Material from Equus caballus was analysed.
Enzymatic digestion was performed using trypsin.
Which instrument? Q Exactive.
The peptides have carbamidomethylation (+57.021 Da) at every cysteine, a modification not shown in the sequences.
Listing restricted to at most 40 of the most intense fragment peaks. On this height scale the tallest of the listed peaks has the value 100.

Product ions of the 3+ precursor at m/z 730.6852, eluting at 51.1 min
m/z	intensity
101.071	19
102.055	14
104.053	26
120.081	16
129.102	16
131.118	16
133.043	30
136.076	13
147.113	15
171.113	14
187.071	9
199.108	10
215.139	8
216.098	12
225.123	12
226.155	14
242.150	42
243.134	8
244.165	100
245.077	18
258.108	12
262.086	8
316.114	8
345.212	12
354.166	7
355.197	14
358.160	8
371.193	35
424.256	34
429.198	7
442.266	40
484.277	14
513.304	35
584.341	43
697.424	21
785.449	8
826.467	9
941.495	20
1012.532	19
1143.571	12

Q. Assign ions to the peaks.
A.
y1: 147.113
y2: 244.165
y3: 345.212
y4: 442.266
y5: 513.304
y6: 584.341
y7: 697.424
y8: 826.467
y9: 941.495
y10: 1012.532
y11: 1143.571
b2: 242.150
b3: 371.193
b4: 484.277
y1-H2O: 129.102
y2-H2O: 226.155
y4-H2O: 424.256
b2-NH3: 225.123
b3-NH3: 354.166
int(PT-CO): 171.113
int(AD): 187.071
int(PT): 199.108
int(EL-CO): 215.139
int(SQ): 216.098
int(EL): 243.134
int(DE): 245.077
int(QE): 258.108
int(TC): 262.086
int(ADE): 316.114
int(DEL): 358.160
int(ADEL): 429.198
imm. Q: 101.071
imm. E: 102.055
imm. M: 104.053
imm. C(cam): 133.043

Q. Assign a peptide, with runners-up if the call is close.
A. LQELSSQTCMADELAAPTPK
Confidence: very strong

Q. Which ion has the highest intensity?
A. The m/z 244.165 peak is y2, meaning the last 2 residues (PK), charge 1+.